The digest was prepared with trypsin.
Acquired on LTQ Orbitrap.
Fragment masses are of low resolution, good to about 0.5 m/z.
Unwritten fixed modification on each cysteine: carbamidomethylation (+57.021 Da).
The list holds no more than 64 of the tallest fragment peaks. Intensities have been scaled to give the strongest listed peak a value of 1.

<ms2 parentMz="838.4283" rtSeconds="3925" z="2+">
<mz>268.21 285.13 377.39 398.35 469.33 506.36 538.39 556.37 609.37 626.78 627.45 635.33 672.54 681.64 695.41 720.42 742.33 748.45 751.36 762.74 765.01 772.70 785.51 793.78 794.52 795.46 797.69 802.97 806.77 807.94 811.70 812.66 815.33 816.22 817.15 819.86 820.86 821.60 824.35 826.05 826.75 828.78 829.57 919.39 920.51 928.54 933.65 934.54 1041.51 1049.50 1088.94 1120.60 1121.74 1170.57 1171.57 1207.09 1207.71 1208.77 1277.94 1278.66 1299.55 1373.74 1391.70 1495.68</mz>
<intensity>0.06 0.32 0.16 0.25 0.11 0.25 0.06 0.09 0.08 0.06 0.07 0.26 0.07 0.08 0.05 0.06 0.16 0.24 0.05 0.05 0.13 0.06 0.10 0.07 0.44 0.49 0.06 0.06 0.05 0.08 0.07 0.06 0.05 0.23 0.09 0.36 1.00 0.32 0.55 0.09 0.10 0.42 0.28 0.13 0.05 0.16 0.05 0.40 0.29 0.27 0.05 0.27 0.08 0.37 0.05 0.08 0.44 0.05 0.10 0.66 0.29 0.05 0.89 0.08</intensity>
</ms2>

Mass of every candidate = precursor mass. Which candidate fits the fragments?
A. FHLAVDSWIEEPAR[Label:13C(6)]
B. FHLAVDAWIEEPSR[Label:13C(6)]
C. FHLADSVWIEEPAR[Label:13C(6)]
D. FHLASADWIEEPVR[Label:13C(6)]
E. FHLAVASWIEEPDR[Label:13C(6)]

Best fit: D
Matching b and y ions: 10 for A, 11 for B, 10 for C, 22 for D and 9 for E.

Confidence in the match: 99%
Identified fragments: b2-NH3 (268.21), b2 (285.13), y3 (377.39), b3 (398.35), b4 (469.33), y4 (506.36), b5-H2O (538.39), b5 (556.37), b6-H2O (609.37), b6 (627.45), y5 (635.33), b7 (742.33), y6 (748.45), y13++ (765.01), b8 (928.54), y7 (934.54), b9 (1041.51), y8 (1049.50), y9 (1120.60), y9 iso1 (1121.74), b10 (1170.57), b10 iso1 (1171.57), y10 (1207.71), y10 iso1 (1208.77), y11 (1278.66), b11 (1299.55), y12-H2O (1373.74), y12 (1391.70), b13 (1495.68)